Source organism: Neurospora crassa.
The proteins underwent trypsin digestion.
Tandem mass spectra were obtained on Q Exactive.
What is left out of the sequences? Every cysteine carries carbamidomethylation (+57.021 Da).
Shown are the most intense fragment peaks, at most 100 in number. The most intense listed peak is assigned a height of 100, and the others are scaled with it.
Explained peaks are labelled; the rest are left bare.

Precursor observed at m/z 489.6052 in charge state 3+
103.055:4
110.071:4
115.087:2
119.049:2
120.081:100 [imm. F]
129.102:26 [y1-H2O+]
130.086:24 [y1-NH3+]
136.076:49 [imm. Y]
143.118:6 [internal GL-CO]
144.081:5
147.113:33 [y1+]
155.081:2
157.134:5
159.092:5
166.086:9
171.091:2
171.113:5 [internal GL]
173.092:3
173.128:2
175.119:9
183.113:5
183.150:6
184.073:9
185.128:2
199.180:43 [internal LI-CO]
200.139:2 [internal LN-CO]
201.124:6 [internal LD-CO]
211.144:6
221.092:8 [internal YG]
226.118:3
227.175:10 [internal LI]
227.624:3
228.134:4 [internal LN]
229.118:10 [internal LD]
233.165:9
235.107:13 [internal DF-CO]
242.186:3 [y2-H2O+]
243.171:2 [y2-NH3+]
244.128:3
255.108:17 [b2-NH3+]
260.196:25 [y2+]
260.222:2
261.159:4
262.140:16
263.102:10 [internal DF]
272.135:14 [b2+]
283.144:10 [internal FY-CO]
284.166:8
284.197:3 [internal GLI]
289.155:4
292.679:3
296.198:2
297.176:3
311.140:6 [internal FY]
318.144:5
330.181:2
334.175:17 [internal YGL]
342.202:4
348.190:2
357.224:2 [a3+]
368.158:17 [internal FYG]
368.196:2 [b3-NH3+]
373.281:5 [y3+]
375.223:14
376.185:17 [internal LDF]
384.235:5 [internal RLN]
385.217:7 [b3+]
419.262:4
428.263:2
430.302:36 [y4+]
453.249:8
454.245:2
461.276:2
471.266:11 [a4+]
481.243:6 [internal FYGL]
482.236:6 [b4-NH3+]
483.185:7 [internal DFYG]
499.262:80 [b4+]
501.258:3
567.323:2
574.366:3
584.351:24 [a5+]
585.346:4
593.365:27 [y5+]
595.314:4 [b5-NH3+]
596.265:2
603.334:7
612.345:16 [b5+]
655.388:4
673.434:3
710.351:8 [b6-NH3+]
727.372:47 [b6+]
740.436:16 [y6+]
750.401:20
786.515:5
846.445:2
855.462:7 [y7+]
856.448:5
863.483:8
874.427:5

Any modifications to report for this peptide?
No reportable modification.

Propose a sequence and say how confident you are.
DRLNLDFYGLIK (confidence 0.99)

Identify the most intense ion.
The peak at m/z 120.081 is imm. F: the immonium ion of phenylalanine.